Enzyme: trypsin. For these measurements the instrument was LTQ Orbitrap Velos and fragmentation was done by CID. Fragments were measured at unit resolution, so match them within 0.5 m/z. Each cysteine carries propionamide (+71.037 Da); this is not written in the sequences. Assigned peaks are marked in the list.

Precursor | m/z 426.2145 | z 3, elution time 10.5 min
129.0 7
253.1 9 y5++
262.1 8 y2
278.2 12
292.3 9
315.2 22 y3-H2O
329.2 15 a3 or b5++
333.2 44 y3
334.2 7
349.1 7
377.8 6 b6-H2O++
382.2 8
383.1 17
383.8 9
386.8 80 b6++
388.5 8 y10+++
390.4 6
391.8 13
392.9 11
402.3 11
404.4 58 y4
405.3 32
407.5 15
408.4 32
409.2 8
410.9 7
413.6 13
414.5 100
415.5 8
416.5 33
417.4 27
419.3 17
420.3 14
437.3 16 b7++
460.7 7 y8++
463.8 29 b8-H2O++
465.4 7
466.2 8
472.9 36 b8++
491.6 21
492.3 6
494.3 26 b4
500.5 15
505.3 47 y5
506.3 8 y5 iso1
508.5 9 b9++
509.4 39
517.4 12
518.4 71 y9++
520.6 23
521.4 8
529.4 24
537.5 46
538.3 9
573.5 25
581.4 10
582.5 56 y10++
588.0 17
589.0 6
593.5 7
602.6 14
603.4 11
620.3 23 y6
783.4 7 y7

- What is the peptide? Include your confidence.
  LKDHYDTAASR [almost certain, 99%]